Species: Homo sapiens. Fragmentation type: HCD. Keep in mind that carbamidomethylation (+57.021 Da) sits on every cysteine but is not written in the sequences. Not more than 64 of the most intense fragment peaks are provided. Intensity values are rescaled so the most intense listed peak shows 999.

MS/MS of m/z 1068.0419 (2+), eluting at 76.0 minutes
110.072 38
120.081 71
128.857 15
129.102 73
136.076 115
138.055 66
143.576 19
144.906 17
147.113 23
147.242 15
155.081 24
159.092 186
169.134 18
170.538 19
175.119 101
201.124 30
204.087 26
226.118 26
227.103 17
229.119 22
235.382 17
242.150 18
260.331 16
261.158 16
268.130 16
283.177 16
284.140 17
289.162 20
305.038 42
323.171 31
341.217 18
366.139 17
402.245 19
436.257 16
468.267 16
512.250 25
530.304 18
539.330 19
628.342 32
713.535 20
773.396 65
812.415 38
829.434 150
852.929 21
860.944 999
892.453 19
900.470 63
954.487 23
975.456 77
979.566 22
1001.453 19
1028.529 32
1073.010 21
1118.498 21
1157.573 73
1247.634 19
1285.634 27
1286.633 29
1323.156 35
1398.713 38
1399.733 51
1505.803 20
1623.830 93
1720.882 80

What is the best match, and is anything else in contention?
EVWPPQLQEQAPMAGALNR (99%)

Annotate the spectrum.
m/z 159.09: Imm-W
m/z 175.12: y1
m/z 201.12: a2
m/z 226.12: PQ internal
m/z 229.12: b2
m/z 242.15: QL internal
m/z 284.14: WP internal
m/z 289.16: y2
m/z 323.17: PPQ internal
m/z 402.25: y3
m/z 436.26: PPQL internal
m/z 512.25: b4
m/z 530.30: y5
m/z 812.42: y15++
m/z 829.43: y8
m/z 860.94: y16++
m/z 900.47: y9
m/z 1028.53: y10
m/z 1157.57: y11
m/z 1285.63: y12
m/z 1286.63: y12 13C
m/z 1398.71: y13
m/z 1623.83: y15
m/z 1720.88: y16

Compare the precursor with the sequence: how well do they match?
Using the theoretical m/z of 1068.0388, one obtains an error of +2.9 ppm.

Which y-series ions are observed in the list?
y1, y2, y3, y5, y8, y9, y10, y11, y12, y13, y15 and y16.

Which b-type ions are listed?
b2 and b4.

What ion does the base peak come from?
At m/z 860.944 the ion is y16++, which denotes the last 16 residues (PPQLQEQAPMAGALNR), charge 2+.